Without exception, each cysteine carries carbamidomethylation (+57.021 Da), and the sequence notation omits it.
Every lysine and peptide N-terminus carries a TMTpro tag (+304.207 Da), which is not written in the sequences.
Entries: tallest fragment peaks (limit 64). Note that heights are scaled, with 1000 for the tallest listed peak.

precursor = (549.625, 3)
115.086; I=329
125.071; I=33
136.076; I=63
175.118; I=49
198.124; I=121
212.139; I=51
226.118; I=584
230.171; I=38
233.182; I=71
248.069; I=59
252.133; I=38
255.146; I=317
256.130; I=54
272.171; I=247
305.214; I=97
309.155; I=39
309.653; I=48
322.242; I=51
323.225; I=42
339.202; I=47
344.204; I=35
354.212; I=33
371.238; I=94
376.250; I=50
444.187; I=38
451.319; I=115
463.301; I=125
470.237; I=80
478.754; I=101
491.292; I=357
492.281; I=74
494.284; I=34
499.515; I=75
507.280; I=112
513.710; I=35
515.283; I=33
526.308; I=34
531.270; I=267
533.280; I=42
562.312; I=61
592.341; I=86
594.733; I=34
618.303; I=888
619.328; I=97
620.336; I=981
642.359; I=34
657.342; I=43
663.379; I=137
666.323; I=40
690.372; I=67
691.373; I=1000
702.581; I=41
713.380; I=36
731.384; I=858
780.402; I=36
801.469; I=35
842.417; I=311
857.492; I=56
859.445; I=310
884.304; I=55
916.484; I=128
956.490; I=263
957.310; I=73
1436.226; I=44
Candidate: WEAPQISCVPR (confidence 99%)
Elemental formula: C67[13C]7H116N18[15N]2O20S
Monoisotopic mass: 1645.8571 Da
Share of listed intensity explained: 78%
Bonds covered: 10 of 10
Source protein: Brevican core protein (BCAN, Q96GW7)
Protein's organism: Homo sapiens
Neutral mass: 1645.853 Da
Assignments:
| m/z | ion |
|---|---|
| 175.118 | y(1) |
| 198.124 | PQ-CO internal |
| 226.118 | PQ internal |
| 248.069 | SC internal |
| 255.146 | y(2)-NH3 |
| 272.171 | y(2) |
| 305.214 | cleaved tag |
| 309.653 | y(5) 2+ |
| 339.202 | PQI internal |
| 354.212 | y(3)-NH3 |
| 371.238 | y(3) |
| 444.187 | SCVP internal |
| 463.301 | a(1) |
| 470.237 | y(8)-NH3 2+ |
| 478.754 | y(8) 2+ |
| 491.292 | b(1) |
| 531.270 | y(4) |
| 592.341 | a(2) |
| 618.303 | y(5) |
| 620.336 | b(2) |
| 663.379 | a(3) |
| 691.373 | b(3) |
| 713.380 | y(6)-H2O |
| 731.384 | y(6) |
| 842.417 | y(7)-NH3 |
| 859.445 | y(7) |
| 916.484 | b(5) |
| 956.490 | y(8) |

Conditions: The sample was prepared from Homo sapiens. Sample details: run type: fraction series; material: spinal cord tissue; extract: high-pH reversed-phase peptide fraction; fraction: 87. enzyme=trypsin. MS instrument: Orbitrap Astral | fragmentation: HCD.